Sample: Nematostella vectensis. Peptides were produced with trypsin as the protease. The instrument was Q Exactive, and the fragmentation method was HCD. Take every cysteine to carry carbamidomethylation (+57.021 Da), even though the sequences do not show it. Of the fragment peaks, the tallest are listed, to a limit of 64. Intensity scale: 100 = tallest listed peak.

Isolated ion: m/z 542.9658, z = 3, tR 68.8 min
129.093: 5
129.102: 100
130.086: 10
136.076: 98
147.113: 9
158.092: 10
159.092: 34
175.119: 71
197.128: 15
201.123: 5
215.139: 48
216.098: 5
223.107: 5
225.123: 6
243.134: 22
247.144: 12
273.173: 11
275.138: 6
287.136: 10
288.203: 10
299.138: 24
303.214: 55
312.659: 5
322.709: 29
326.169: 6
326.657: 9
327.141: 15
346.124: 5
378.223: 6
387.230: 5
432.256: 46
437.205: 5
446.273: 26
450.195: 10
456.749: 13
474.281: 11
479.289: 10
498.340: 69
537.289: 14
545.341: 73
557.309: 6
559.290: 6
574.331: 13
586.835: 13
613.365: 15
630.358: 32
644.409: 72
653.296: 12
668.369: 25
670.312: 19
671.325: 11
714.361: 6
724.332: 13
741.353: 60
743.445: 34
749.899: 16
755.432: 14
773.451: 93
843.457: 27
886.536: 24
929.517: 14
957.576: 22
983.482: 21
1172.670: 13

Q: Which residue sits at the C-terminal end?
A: R (arginine).

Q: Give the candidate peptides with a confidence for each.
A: KYYSQALEVLEKR (prob. 99%)

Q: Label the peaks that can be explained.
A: 136.08 is immonium Y | 158.09 is y(1)-NH3 | 175.12 is y(1) | 215.14 is internal LE-CO | 216.10 is internal SQ | 225.12 is internal LE-H2O | 243.13 is internal LE | 273.17 is y(4)++ | 275.14 is b(2)-NH3 | 287.14 is internal SQA | 303.21 is y(2) | 322.71 is y(5)++ | 326.66 is b(5)-H2O++ | 378.22 is y(6)-H2O++ | 387.23 is y(6)++ | 432.26 is y(3) | 450.20 is internal YSQA | 479.29 is y(8)++ | 537.29 is precursor-NH3+++ | 545.34 is y(4) | 586.84 is y(10)++ | 644.41 is y(5) | 653.30 is b(5)-NH3 | 668.37 is y(11)++ | 724.33 is b(6)-NH3 | 741.35 is b(6) | 749.90 is y(12)++ | 773.45 is y(6) | 886.54 is y(7) | 957.58 is y(8) | 983.48 is b(8) | 1172.67 is y(10)

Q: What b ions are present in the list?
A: b6 and b8.

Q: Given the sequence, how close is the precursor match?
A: Theoretical m/z = 542.9665, thus error = -1.3 ppm.

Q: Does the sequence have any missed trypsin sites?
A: 2 altogether: after K1 and K12.

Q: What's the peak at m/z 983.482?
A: The peak at m/z 983.482 is b(8): the first 8 residues (KYYSQALE), charge 1+.